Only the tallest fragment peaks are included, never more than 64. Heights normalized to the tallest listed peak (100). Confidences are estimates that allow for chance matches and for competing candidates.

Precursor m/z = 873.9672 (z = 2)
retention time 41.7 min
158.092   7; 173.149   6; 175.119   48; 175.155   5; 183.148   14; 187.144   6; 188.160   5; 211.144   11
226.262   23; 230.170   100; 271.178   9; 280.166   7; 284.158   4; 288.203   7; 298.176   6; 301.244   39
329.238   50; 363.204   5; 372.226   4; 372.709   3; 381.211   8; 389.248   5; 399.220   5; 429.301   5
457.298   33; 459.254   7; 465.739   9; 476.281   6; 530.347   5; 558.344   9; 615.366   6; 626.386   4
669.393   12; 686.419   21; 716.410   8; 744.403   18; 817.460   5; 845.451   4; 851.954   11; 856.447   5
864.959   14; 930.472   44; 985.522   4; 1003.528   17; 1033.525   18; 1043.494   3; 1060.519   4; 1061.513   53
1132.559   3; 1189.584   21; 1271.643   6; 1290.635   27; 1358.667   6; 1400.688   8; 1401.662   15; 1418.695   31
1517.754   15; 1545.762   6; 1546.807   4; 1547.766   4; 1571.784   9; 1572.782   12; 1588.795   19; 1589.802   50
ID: [TMT6plex]-VQTGEEGMPLSTIR
Match confidence: 0.99
PTMs: a TMT 6/10/11-plex tag on the N-terminus | Formula: C71[13C]4H128N19[15N]O25S | Error: +0.8 ppm | Bond coverage: 11 of 13 | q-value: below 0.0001 | Taxon: Homo sapiens | Neutral mass: 1745.920 Da | Residues whose order the peaks leave open: E6-G7, P9-L10
Labelled peaks:
175.12  y1
288.20  y2
389.25  y3
476.28  y4
686.42  y6
817.46  y7
1003.53  y9
1132.56  y10
1189.58  y11
1290.64  y12
1418.70  y13
329.24  b1
457.30  b2
558.34  b3
615.37  b4
744.40  b5
930.47  b7
1061.51  b8
1271.64  b10
1358.67  b11
158.09  y1-17
271.18  y2-17
372.23  y3-17
459.25  y4-17
669.39  y6-17
985.52  y9-18
1400.69  y13-18
1401.66  y13-17
1043.49  b8-18
301.24  a1
429.30  a2
530.35  a3
716.41  a5
864.96  precursor-18^2
183.15  int PL-28
211.14  int PL
280.17  int PLS-18
298.18  int PLS
230.17  cleaved tag

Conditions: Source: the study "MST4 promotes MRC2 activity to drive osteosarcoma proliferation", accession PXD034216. Species: Homo sapiens. Conditions of this sample: strain: SaOS-2; material: osteosarcoma cells; tmt mix: MST4 overexpression and empty vector control, three replicates each. Protease for the digest: trypsin. MS2 spectra: HCD, acquired on Orbitrap Fusion.